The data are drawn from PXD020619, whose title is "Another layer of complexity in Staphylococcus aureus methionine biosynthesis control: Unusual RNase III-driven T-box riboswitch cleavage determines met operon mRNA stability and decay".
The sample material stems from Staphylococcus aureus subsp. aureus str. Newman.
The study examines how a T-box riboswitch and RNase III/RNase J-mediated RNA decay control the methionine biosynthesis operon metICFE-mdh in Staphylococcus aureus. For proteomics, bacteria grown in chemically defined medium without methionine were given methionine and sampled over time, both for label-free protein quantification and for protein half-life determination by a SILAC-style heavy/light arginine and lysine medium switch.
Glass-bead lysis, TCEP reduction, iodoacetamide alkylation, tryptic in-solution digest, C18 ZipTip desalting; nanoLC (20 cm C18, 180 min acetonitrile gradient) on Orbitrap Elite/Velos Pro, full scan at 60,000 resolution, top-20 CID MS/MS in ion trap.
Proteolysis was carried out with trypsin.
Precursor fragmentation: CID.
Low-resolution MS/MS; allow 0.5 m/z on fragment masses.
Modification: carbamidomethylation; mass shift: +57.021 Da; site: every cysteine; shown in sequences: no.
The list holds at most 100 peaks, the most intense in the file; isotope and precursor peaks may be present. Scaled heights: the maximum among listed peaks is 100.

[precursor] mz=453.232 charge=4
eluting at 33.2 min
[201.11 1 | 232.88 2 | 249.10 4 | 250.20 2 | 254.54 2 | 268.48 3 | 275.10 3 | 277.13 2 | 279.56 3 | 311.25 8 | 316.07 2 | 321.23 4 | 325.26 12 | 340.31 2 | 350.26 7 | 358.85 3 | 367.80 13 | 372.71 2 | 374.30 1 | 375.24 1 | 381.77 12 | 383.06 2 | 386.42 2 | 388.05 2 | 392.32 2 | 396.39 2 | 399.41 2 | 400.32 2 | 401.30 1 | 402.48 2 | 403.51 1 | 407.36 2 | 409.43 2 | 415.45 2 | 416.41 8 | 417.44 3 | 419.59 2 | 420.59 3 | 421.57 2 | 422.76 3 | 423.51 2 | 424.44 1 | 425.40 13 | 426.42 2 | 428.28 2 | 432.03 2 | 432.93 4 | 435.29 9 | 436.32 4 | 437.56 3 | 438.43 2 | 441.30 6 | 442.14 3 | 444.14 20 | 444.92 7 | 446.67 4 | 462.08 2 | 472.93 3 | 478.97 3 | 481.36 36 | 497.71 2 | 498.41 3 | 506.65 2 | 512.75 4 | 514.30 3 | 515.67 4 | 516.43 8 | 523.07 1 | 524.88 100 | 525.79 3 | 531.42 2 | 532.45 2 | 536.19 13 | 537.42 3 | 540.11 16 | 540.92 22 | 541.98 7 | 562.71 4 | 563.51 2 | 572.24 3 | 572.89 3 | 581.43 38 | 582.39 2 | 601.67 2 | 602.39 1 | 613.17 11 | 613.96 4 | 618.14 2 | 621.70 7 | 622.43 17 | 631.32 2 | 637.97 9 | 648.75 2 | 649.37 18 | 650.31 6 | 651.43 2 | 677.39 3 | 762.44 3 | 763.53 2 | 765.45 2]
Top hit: HHTCLISPVNHDTIR(+10.01)
Est. probability: 0.99
PTMs: a heavy SILAC label on R15
Elemental formula: C70[13C]6H122N22[15N]4O23S
Matched intensity: 44%
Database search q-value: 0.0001
From protein: NAD kinase (nadK, A6QFL7)
Residues: 205-219
Precursor neutral mass: 1808.899 Da
Order not fixed by the main ion series: T3-C4, P8-R15
Peak identities: [(275.10, "b2"), (325.26, "b5++"), (381.77, "b6++"), (425.40, "b7++"), (481.36, "y8++"), (524.88, "y9++"), (536.19, "b4"), (581.43, "y10++"), (637.97, "y11++"), (649.37, "b5"), (650.31, "b5 M+1"), (762.44, "b6"), (763.53, "b6 M+1")]